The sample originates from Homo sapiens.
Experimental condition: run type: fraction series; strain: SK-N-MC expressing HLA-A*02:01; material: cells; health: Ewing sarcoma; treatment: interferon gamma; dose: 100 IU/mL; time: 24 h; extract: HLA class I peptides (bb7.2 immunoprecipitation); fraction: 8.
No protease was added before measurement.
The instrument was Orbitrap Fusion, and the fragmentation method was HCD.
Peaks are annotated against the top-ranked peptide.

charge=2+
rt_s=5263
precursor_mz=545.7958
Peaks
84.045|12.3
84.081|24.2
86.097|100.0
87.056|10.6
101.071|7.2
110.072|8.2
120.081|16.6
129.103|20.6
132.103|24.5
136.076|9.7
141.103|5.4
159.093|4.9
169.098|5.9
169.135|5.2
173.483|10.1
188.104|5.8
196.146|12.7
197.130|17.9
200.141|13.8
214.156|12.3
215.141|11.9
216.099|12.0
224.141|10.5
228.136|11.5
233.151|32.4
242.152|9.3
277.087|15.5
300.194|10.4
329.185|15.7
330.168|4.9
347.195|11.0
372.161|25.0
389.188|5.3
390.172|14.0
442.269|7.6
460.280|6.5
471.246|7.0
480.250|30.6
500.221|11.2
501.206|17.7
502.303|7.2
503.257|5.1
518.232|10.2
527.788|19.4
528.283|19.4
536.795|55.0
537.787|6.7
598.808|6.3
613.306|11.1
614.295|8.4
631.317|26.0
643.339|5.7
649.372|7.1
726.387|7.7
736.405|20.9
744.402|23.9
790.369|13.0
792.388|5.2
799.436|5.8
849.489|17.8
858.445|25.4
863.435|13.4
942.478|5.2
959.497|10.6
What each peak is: y1 +L 132.103, y2 +T 233.151, y3 +N 347.195, y4 +L 460.280, b2 +QL 242.152, b3 +M[Oxidation] 389.188, b4 +E 518.232, b5 +I 631.317, b6 +L 744.402, b7 +N 858.445, b8 +T 959.497, y2-H2O 215.141, y3-H2O 329.185, y3-NH3 330.168, y4-H2O 442.269, b2-H2O 224.141, b3-NH3 372.161, b4-H2O 500.221, b4-NH3 501.206, b5-H2O 613.306, b5-NH3 614.295, b6-H2O 726.387, a1 101.071, a2 214.156, p-H2O^2 536.795, NT-CO internal 188.104, LN-CO internal 200.141, NT internal 216.099, LN internal 228.136, M[Oxidation]E internal 277.087, LM[Oxidation]E internal 390.172, LM[Oxidation]EI internal 503.257, E-H2O immonium 84.045, L/I immonium 86.097, N immonium 87.056
Potential peptides:
1) QLM[Oxidation]EILNTL, confident, 99%
Mods: oxidation on M3
Elemental formula: C47H83N11O16S
Mass error: +2.8 ppm
Bond coverage: 7 of 8
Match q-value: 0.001
From protein: Alsin (ALS2, Q96Q42)
Position in protein: 828-836
Looks chimeric with: QLLSFVRDL (2+, m/z 545.82): y4 502.303, y5 649.372, y6 736.405, y7 849.489